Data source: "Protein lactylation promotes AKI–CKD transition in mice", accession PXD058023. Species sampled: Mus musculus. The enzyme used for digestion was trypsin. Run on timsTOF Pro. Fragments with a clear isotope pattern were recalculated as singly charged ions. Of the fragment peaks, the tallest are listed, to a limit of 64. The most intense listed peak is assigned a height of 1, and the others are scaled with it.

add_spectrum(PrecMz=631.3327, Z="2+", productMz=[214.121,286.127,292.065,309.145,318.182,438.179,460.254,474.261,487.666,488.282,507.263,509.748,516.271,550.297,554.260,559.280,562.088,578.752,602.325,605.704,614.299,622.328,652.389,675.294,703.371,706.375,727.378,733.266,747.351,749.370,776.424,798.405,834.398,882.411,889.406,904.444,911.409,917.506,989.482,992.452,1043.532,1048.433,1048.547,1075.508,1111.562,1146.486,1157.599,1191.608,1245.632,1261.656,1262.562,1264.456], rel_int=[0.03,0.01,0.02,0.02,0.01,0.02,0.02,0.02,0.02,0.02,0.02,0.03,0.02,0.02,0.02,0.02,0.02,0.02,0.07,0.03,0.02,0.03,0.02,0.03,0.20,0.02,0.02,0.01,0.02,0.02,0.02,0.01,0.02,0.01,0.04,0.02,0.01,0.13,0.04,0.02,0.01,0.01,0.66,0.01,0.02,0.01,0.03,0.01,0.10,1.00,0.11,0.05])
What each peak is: 214.121 b2, 488.282 y4, 602.325 y5, 622.328 parent-H2O²⁺, 703.371 y6, 889.406 b7, 917.506 y7, 1048.547 y8, 1261.656 parent
Candidate peptides:
  NVMK(hib)TNDVVR 90%
Modifications: hydroxyisobutyrylation on K4
Calculated monoisotopic mass: 1260.6496 Da
Intensity explained: 68%